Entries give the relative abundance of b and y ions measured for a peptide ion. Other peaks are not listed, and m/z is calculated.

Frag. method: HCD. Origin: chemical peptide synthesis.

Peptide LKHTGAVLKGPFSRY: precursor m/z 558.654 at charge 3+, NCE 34
- 182.081 | 27 = y1
- 242.186 | 22 = b2
- 335.171 | 17 = y5++
- 338.182 | 2 = y2
- 354.214 | 3 = b7++
- 363.682 | 6 = y6++
- 379.245 | 5 = b3
- 425.214 | 9 = y3
- 427.730 | 16 = y7++
- 474.803 | 1 = b9++
- 480.293 | 2 = b4
- 484.272 | 4 = y8++
- 503.314 | 1 = b10++
- 533.806 | 2 = y9++
- 569.324 | 1 = y10++
- 572.283 | 16 = y4
- 597.835 | 7 = y11++
- 608.352 | 6 = b6
- 648.359 | 21 = y12++
- 669.336 | 33 = y5
- 707.420 | 17 = b7
- 716.888 | 31 = y13++
- 726.357 | 100 = y6
- 780.936 | 2 = y14++
- 820.504 | 7 = b8
- 854.452 | 25 = y7
- 967.536 | 10 = y8
- 1066.604 | 3 = y9
- 1194.663 | 8 = y11
- 1295.711 | 5 = y12

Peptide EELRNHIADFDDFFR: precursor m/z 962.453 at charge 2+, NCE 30
- 175.119 | 40 = y1
- 469.256 | 100 = y3
- 528.278 | 10 = b4
- 584.283 | 80 = y4
- 728.329 | 20 = b12++
- 833.410 | 90 = y13++
- 846.378 | 80 = y6
- 897.932 | 20 = y14++
- 1032.442 | 10 = y8
- 1078.528 | 60 = b9
- 1340.623 | 30 = b11
- 1455.650 | 30 = b12

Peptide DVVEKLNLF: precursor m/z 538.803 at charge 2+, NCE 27
- 166.086 | 44 = y1
- 215.103 | 66 = b2
- 279.170 | 8 = y2
- 314.171 | 11 = b3
- 393.213 | 2 = y3
- 399.721 | 1 = b7++
- 431.755 | 18 = y7++
- 443.214 | 3 = b4
- 456.263 | 3 = b8++
- 506.297 | 2 = y4
- 571.309 | 1 = b5
- 634.392 | 18 = y5
- 684.393 | 6 = b6
- 763.435 | 49 = y6
- 798.436 | 28 = b7
- 862.503 | 100 = y7
- 911.520 | 19 = b8

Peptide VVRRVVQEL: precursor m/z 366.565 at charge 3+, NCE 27
- 132.102 | 24 = y1
- 256.177 | 8 = b4++
- 305.711 | 5 = b5++
- 355.245 | 38 = b3
- 419.275 | 100 = b7++
- 483.796 | 94 = b8++
- 709.483 | 2 = b6

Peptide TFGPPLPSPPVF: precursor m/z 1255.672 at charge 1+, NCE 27
- 362.207 | 2 = y3
- 403.198 | 1 = b4
- 459.260 | 100 = y4
- 500.250 | 2 = b5
- 546.292 | 3 = y5
- 613.334 | 20 = b6
- 643.345 | 54 = y6
- 710.387 | 4 = b7
- 797.419 | 19 = b8
- 853.482 | 4 = y8
- 894.472 | 3 = b9
- 950.535 | 43 = y9
- 1007.556 | 32 = y10
- 1090.593 | 7 = b11

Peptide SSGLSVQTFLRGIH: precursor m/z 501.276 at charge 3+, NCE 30
- 156.077 | 50 = y1
- 175.071 | 34 = b2
- 232.093 | 17 = b3
- 486.275 | 32 = y8++
- 535.809 | 30 = y9++
- 579.325 | 100 = y10++
- 595.367 | 11 = y5
- 635.867 | 20 = y11++
- 664.378 | 80 = y12++
- 707.894 | 10 = y13++
- 742.436 | 18 = y6
- 843.484 | 42 = y7
- 971.542 | 27 = y8

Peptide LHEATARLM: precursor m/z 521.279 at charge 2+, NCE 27
- 150.058 | 1 = y1
- 251.150 | 56 = b2
- 380.193 | 16 = b3
- 390.212 | 4 = b7++
- 446.754 | 4 = b8++
- 451.230 | 4 = b4
- 464.737 | 72 = y8++
- 490.281 | 4 = y4
- 591.328 | 9 = y5
- 662.365 | 32 = y6
- 791.408 | 100 = y7
- 928.467 | 2 = y8

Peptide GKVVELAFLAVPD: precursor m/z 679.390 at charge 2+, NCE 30
- 231.098 | 100 = y2
- 330.166 | 2 = y3
- 513.303 | 1 = b5
- 626.387 | 3 = b6
- 697.424 | 4 = b7
- 844.493 | 5 = b8
- 957.577 | 6 = b9
- 1028.614 | 16 = b10
- 1127.682 | 14 = b11

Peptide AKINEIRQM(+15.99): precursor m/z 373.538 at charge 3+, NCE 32
- 166.053 | 26 = y1
- 200.139 | 36 = b2
- 294.112 | 3 = y2
- 313.223 | 17 = b3
- 413.251 | 7 = b7++
- 427.266 | 9 = b4
- 450.213 | 100 = y3
- 556.309 | 15 = b5
- 563.297 | 24 = y4
- 692.340 | 5 = y5
- 806.383 | 7 = y6
- 825.494 | 2 = b7
- 919.467 | 2 = y7

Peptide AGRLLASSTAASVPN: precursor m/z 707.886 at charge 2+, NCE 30
- 133.061 | 2 = y1
- 230.114 | 100 = y2
- 329.182 | 3 = y3
- 429.246 | 2 = b9++
- 464.764 | 5 = b10++
- 500.283 | 3 = b11++
- 511.335 | 2 = b5
- 543.799 | 3 = b12++
- 582.372 | 2 = b6
- 669.404 | 1 = b7
- 857.484 | 2 = b9
- 928.521 | 2 = b10
- 999.558 | 3 = b11
- 1086.590 | 5 = b12
- 1185.659 | 39 = b13

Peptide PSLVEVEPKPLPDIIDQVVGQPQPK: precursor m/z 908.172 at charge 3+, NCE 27
- 147.113 | 2 = y1
- 185.092 | 13 = b2
- 244.166 | 40 = y2
- 298.176 | 35 = b3
- 372.224 | 2 = y3
- 397.245 | 27 = b4
- 469.277 | 59 = y4
- 490.780 | 2 = y9++
- 526.287 | 28 = b5
- 538.803 | 1 = b10++
- 548.293 | 1 = y10++
- 595.345 | 1 = b11++
- 597.336 | 6 = y5
- 625.356 | 35 = b6
- 654.357 | 75 = y6
- 701.385 | 15 = b13++
- 753.425 | 100 = y7
- 754.398 | 37 = b7
- 757.927 | 16 = b14++
- 767.417 | 9 = y14++
- 814.469 | 9 = b15++
- 851.451 | 2 = b8
- 852.494 | 32 = y8
- 871.982 | 22 = b16++
- 872.486 | 30 = y16++
- 936.012 | 31 = b17++
- 979.546 | 4 = b9
- 980.552 | 19 = y9
- 985.060 | 20 = y18++
- 985.546 | 44 = b18++
- 1035.080 | 4 = b19++
- 1049.581 | 7 = y19++
- 1063.591 | 2 = b20++
- 1095.579 | 40 = y10
- 1099.115 | 11 = y20++
- 1127.620 | 4 = b21++
- 1163.636 | 18 = y21++
- 1189.683 | 16 = b11
- 1208.663 | 13 = y11
- 1213.171 | 11 = y22++
- 1240.176 | 2 = b23++
- 1269.713 | 5 = y23++
- 1313.229 | 4 = y24++
- 1321.747 | 3 = y12
- 1401.762 | 5 = b13
- 1436.774 | 1 = y13
- 1514.846 | 9 = b14
- 1533.827 | 5 = y14
- 1627.931 | 4 = b15
- 1742.958 | 3 = b16
- 1743.964 | 7 = y16

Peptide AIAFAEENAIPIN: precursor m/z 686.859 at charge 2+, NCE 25
- 133.061 | 10 = y1
- 185.128 | 2 = b2
- 246.145 | 4 = y2
- 256.166 | 3 = b3
- 343.198 | 100 = y3
- 403.234 | 1 = b4
- 456.282 | 2 = y4
- 474.271 | 2 = b5
- 603.314 | 2 = b6
- 732.356 | 3 = b7
- 846.399 | 7 = b8
- 899.447 | 2 = y8
- 917.436 | 29 = b9
- 1030.520 | 16 = b10